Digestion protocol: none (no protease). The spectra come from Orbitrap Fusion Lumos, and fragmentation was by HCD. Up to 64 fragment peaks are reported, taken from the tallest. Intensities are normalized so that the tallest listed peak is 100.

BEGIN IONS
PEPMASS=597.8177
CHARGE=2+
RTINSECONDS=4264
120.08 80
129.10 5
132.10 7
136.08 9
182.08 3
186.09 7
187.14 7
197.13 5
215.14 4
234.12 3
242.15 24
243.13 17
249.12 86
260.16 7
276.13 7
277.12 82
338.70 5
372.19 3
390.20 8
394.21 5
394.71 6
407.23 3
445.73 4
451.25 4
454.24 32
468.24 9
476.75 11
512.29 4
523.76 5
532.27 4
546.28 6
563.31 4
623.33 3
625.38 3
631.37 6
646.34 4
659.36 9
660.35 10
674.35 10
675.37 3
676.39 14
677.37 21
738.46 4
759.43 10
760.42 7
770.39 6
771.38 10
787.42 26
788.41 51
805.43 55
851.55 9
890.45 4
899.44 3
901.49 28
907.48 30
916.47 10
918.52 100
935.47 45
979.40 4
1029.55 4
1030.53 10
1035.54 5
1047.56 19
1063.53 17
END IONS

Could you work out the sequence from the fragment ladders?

Precursor neutral mass is 1193.621 Da (m/z 597.8177, charge state 2+).

From the C-terminus, the y series, with water plus one proton (19.018) as its origin:
y1 132.10: +113.08 = L/I
y2 260.16: +128.06 = Q
y3 407.23: +147.07 = F
y5 677.37: +270.14 = a mass that would fit N + R
y6 805.43: +128.06 = Q
y7 918.52: +113.09 = L/I
y8 1047.56: +129.04 = E
From the final y ion to the full peptide (MH+): 147.07 = F

b ions: N-terminus first, starting mass one proton (1.007):
b2 277.12: +276.11 = a mass that would fit E + F
b3 390.20: +113.08 = L/I
b 788.41: +398.21 = a stretch of undetermined residues
b 935.47: +147.06 = F
b 1063.53: +128.06 = Q
From the last b ion up to MH+ less water: 113.09 = L/I

Reading, N- to C-terminus: FELQ(270.14 Da)FQL (unresolved stretches are given as masses). Any L could be I.

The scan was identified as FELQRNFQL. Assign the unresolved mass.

270.14 Da is RN, whose residues add up to 270.144.
Whole peptide: calculated 1193.619 Da, measured 1193.621.

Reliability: 99%
Interpreted peaks: [(120.08, "imm. F"), (132.10, "y(1)"), (242.15, "y(2)-18"), (243.13, "y(2)-17"), (249.12, "a(2)"), (260.16, "y(2)"), (276.13, "int FQ"), (277.12, "b(2)"), (372.19, "b(3)-18"), (390.20, "b(3)"), (394.71, "b(6)^2"), (407.23, "y(3)"), (451.25, "y(7)-17^2"), (468.24, "b(7)^2"), (512.29, "int LQRN"), (523.76, "b(8)-17^2"), (532.27, "b(8)^2"), (546.28, "int QRNF"), (660.35, "y(5)-17"), (677.37, "y(5)"), (770.39, "b(6)-18"), (771.38, "b(6)-17"), (788.41, "b(6)"), (805.43, "y(6)"), (901.49, "y(7)-17"), (907.48, "a(7)"), (918.52, "y(7)"), (935.47, "b(7)"), (1029.55, "y(8)-18"), (1030.53, "y(8)-17"), (1035.54, "a(8)"), (1047.56, "y(8)"), (1063.53, "b(8)")]